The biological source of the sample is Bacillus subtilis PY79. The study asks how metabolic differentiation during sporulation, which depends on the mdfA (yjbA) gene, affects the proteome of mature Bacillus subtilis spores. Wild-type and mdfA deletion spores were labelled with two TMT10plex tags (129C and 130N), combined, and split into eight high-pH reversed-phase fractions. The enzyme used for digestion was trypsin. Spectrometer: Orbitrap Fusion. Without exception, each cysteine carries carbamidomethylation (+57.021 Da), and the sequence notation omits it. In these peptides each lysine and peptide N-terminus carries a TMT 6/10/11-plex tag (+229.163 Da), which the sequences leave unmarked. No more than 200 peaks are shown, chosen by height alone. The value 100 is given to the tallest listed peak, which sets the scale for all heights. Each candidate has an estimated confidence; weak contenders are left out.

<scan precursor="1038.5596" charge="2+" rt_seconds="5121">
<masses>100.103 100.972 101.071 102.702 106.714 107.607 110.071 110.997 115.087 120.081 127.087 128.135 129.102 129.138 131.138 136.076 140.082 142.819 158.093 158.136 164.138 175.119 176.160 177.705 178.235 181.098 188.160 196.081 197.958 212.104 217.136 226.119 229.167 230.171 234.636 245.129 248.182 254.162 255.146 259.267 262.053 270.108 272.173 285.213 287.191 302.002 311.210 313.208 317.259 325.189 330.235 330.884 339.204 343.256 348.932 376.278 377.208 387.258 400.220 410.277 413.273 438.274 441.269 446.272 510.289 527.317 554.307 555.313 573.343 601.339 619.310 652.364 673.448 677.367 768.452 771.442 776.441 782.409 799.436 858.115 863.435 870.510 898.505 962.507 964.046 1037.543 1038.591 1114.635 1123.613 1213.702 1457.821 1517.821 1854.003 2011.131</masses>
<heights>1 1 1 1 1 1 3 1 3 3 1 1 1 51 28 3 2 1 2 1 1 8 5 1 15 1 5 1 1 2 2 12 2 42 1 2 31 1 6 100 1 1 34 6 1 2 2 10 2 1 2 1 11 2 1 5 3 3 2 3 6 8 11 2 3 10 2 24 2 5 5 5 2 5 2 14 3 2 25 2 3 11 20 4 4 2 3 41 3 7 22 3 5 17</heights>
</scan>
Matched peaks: 101.07 is immonium Q, 120.08 is immonium F, 128.14 is reporter ion, 129.14 is reporter ion, 131.14 is reporter ion, 136.08 is immonium Y, 158.09 is y1-NH3, 175.12 is y1, 230.17 is cleaved tag, 254.16 is y2-H2O, 255.15 is y2-NH3, 272.17 is y2, 325.19 is int VPQ, 339.20 is int PQL, 377.21 is b1, 438.27 is int VPQL, 441.27 is b2-CH4SO, 555.31 is b3-CH4SO, 601.34 is int PQLVY, 619.31 is b3, 652.36 is b4-CH4SO, 677.37 is y5, 776.44 is y6, 799.44 is b5-CH4SO, 863.44 is b5, 898.51 is b6-CH4SO, 962.51 is b6, 1114.64 is y9, 1123.61 is b8-CH4SO, 1213.70 is y10, 1457.82 is y12
ID: M[+15.9949]QNPFVPQLVYIEPR (very high, 99%)
Modifications: oxidation on M1 | Formula: C93[13C]4H151N22[15N]O25S | Monoisotopic mass: 2075.1077 Da | Mass error: -1.5 ppm | Intensity explained: 54% | Backbone bonds with an ion: 8 of 14 | Observed mass: 2075.105 Da | Order not fixed by the main ion series: Q2-N3, P4-F5, P7-L9, Y11-E13